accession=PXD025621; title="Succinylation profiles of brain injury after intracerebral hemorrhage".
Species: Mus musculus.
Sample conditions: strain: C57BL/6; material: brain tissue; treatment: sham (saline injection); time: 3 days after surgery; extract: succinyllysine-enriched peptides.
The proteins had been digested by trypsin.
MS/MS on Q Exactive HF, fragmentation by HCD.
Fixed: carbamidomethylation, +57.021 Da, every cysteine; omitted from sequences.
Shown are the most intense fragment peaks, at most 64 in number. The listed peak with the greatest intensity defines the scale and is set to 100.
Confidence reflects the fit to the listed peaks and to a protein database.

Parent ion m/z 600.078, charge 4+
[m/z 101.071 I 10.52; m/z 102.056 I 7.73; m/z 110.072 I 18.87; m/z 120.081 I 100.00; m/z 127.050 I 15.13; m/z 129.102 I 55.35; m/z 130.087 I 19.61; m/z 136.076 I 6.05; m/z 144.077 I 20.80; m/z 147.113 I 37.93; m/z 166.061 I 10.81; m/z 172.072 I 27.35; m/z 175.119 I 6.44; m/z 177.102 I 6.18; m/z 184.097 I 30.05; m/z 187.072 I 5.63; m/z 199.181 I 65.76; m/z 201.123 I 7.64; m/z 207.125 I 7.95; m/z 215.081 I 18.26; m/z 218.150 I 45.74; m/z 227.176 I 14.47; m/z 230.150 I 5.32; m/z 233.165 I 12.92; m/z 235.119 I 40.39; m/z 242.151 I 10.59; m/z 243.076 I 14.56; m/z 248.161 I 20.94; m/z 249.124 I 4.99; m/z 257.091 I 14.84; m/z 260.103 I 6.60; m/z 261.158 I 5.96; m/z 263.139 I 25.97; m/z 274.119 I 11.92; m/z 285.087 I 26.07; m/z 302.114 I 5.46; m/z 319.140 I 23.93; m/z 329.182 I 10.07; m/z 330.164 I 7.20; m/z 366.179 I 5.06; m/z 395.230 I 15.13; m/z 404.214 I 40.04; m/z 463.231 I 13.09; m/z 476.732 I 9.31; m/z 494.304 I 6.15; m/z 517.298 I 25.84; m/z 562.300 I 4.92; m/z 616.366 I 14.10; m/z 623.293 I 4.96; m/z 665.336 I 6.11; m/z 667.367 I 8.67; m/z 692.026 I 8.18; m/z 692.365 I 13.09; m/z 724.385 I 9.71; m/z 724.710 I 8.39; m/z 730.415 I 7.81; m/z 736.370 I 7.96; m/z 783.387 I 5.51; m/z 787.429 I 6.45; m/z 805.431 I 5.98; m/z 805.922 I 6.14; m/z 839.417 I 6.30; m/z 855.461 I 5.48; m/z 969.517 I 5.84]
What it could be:
1) LLPHK(+100.02)VFEGNRPTNSIVFTK: 0.90
Molecular formula: C110H173N29O31
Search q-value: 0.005
Source protein: Glucose-6-phosphate isomerase (Gpi, P06745)
Location: 462-481
Protein's organism: Mus musculus
Neutral mass: 2396.283 Da
Stretches of unproven order: H4-V6, F7-E8, G9-I16
Explained peaks: 120.081 (immonium F), 199.181 (a2), 129.102 (y1-H2O), 147.113 (y1), 248.161 (y2), 130.087 (y1-NH3), 110.072 (immonium H), 395.230 (y3), 227.176 (b2), 463.231 (internal PHK(+100.02)), 692.365 (y17 3+ isotope), 724.385 (y18 3+), 667.367 (y12 2+), 692.026 (y17 3+), 102.056 (immonium E), 494.304 (y4), 805.431 (y14 2+), 230.150 (y2-H2O), 562.300 (internal PHK(+100.02)V)